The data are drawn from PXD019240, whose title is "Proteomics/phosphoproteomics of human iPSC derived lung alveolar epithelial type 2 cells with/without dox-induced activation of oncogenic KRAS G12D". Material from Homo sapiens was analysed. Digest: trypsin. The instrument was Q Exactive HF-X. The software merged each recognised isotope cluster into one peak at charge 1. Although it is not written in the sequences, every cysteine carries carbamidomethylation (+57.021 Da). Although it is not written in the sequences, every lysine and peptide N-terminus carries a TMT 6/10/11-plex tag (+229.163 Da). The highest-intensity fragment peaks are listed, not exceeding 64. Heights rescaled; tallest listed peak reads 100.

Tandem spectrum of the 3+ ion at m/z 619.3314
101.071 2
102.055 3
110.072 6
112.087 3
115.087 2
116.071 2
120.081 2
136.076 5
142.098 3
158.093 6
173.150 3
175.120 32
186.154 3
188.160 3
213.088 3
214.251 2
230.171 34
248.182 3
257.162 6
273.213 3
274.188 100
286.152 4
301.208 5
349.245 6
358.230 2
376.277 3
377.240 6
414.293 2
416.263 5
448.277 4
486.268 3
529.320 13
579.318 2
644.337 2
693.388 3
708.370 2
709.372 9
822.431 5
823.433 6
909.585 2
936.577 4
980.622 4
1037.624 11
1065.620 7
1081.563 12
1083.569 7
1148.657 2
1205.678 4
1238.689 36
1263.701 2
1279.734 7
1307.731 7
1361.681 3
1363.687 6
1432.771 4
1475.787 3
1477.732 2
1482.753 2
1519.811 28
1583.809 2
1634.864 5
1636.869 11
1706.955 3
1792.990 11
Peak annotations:
y1+ +R 175.120
y2+ +V 274.188
y4+ +PD 486.268
y6+ +GT 644.337
b1+ +F 377.240
b2+ +A 448.277
b3+ +M 579.318
b4+ +K 936.577
b5+ +E 1065.620
y1-NH3+ 158.093
y2-NH3+ 257.162
b6-CH4SO+ 1148.657
b7-CH4SO+ 1205.678
a1+ 349.245
a5+ 1037.624
immonium E 102.055
immonium R-NH3 112.087
immonium F 120.081
intact tag 230.171
Candidate sequences: {"FAMKEM(+15.99)GTPDVR": 0.99}
Modified residues: oxidation on M6; Precursor error: -0.8 ppm; Explained intensity: 48%; Bond coverage: 9 of 11